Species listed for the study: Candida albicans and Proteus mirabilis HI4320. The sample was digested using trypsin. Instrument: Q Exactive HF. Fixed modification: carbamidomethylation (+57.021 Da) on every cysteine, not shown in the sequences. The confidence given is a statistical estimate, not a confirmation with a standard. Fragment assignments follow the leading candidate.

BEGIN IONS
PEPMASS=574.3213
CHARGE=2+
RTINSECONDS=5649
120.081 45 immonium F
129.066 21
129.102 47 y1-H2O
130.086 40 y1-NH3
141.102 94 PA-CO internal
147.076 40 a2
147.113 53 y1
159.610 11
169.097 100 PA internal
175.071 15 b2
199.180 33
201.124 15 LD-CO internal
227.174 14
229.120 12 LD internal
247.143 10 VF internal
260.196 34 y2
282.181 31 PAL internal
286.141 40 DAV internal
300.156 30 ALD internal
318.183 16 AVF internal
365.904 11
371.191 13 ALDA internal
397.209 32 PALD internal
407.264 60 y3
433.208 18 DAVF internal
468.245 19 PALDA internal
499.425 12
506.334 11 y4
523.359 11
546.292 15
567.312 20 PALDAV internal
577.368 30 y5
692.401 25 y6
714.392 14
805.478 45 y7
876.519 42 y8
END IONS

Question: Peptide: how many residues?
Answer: The peptide has 11 residues.

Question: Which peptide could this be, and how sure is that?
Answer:
- SSPALDAVFLK (prob. 99%)

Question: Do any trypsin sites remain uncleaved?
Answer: It has none.

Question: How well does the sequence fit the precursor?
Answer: Since the calculated m/z is 574.3215, the error works out to -0.4 ppm.

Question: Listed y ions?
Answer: y1, y2, y3, y4, y5, y6, y7 and y8.